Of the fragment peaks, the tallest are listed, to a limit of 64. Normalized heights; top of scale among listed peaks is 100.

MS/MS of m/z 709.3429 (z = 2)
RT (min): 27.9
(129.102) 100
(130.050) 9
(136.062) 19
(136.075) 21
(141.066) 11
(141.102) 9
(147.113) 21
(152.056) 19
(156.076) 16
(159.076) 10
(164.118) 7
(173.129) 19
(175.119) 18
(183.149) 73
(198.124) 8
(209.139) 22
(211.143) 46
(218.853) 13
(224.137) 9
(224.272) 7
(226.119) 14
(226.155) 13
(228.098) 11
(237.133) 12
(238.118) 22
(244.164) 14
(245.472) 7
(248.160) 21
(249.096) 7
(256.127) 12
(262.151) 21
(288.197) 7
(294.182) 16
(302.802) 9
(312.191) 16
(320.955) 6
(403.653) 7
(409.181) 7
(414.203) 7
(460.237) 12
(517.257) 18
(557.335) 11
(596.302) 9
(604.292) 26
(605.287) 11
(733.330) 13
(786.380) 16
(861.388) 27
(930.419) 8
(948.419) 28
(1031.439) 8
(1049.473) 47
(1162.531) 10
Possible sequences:
* ASPLTSGAESGPDTK [99%]
Molecular formula: C58H96N16O25
Precursor error: -1.4 ppm
Share of listed intensity explained: 43%
Peptide ends: one end was not made by the enzyme
Order not fixed by the main ion series: A1-S2, G7-A8, P12-D13
Identified fragments: y1-18 (129.102) | b2-18 (141.066) | y1 (147.113) | b2 (159.076) | b3-18 (238.118) | y2 (248.160) | b3 (256.127) | PLT internal (312.191) | y4 (460.237) | y5 (517.257) | b7-18 (596.302) | y6 (604.292) | y7 (733.330) | y9 (861.388) | y10-18 (930.419) | y10 (948.419) | y11 (1049.473)

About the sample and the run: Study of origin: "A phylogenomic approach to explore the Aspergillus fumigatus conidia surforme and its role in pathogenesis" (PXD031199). Sample details: material: conidial surface peptides (trypsin shaving); medium: potato dextrose agar. Digestion of the proteins employed trypsin. Note that the instrument was Q Exactive HF.